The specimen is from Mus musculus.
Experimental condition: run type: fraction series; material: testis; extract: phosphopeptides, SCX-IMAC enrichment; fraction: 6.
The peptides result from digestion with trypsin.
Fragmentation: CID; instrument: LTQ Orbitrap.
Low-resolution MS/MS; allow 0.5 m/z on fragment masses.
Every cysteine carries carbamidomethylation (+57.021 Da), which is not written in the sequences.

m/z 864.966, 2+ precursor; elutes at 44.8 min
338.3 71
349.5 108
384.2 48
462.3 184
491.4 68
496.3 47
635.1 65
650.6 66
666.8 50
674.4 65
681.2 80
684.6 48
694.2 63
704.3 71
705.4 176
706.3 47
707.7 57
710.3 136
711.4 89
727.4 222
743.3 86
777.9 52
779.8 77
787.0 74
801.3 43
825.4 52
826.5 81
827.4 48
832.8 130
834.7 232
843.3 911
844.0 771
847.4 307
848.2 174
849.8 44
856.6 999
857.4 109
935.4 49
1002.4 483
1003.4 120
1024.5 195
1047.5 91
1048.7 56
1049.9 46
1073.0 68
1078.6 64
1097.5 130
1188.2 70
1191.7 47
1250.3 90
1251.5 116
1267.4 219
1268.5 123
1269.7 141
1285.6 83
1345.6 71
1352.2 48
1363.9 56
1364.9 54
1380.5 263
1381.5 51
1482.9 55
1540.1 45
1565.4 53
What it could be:
1. [+43.0058]-ALRETLPAEQDLTTK (prob. 35%)
2. something else (prob. 65%)
Fragment annotation: y9 (1002.4); b12 (1380.5); b6 (727.4); b11 (1267.4); b9 (1024.5); y4 (462.3); y6 (705.4); b6-NH3 (710.3); y10-H2O (1097.5); b11 isotope (1268.5); y9 isotope (1003.4); y3 (349.5); y12 (1345.6); b12 isotope (1381.5); b3 (384.2); y6 isotope (706.3); b4-NH3 (496.3)